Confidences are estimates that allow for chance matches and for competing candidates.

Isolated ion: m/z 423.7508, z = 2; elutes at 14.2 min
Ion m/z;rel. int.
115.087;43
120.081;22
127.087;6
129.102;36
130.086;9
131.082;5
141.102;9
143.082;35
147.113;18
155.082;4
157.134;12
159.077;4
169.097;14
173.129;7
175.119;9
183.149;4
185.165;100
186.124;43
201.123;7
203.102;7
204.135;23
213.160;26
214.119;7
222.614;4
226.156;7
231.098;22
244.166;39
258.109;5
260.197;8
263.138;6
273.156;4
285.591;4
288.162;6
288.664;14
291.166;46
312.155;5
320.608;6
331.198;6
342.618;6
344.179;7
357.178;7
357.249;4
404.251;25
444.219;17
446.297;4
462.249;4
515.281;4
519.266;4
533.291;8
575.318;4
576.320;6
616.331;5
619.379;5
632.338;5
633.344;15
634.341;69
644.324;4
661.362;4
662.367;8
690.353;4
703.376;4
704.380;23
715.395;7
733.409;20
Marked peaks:
y1: 147.113
y2: 204.135
y3: 291.166
y4: 404.251
y5: 533.291
y6: 634.341
y7: 733.409
b2: 213.160
y1-H2O: 129.102
y1-NH3: 130.086
y2-H2O: 186.124
y3-H2O: 273.156
y5-H2O: 515.281
y6-H2O: 616.331
y7-H2O: 715.395
a2: 185.165
internal VT-CO: 173.129
internal VT: 201.123
internal TE-CO: 203.102
internal TE: 231.098
internal TEL: 344.179
Proposed peptides:
#1 IVTELSGK - 99%
Elemental formula: C37H67N9O13
Share of listed intensity explained: 54%
Bonds covered: 7 of 7
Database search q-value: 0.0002
Protein match: Dynein 14 kDa light chain, flagellar outer arm (Q39591)
Protein positions: 103-110
Protein's organism: Chlamydomonas reinhardtii
Observed mass: 845.487 Da
Stretches of unproven order: none

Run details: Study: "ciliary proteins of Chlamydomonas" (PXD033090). The sample was taken from Chlamydomonas reinhardtii. The sample: strain: 21gr (CC-1690, mt+); genotype: wild type; material: cilia. Cleaved with trypsin. Data were collected with HCD fragmentation on Q Exactive HF.